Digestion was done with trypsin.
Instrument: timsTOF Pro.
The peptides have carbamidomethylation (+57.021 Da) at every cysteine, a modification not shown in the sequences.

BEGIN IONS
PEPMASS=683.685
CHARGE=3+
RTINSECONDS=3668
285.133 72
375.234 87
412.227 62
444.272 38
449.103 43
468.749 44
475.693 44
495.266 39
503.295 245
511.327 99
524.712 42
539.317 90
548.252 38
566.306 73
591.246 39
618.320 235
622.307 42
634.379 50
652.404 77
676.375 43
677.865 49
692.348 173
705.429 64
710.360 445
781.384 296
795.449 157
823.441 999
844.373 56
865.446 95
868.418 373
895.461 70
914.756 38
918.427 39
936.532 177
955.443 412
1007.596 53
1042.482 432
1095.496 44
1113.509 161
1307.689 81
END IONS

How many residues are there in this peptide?
Peptide length = 19 residues.

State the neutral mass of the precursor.
It comes to 2048.033 Da, via (m/z − 1.00728) × 3.

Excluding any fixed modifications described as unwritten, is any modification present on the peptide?
No modification to report.

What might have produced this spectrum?
FHPLASGLLASSSYDQTVR
Assignment confidence: confident, 99%
Next best: n/a

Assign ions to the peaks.
b8 at 823.441, b7 at 710.360, y9 at 1042.482, y8 at 955.443, y7 at 868.418, y6 at 781.384, y4 at 503.295, y5 at 618.320, b9 at 936.532, b7-H2O at 692.348, y10 at 1113.509, a8 at 795.449, int. PLASGL at 539.317, y3 at 375.234, b5 at 566.306, b2 at 285.133, b8 2+ at 412.227, y10-H2O at 1095.496, b4 at 495.266, y10-H2O 2+ at 548.252

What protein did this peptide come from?
Coronin (LOC110487009, A0A8K9X4C4, Oncorhynchus mykiss), residues 934 to 952; the same sequence is also encoded elsewhere (other genes: 4).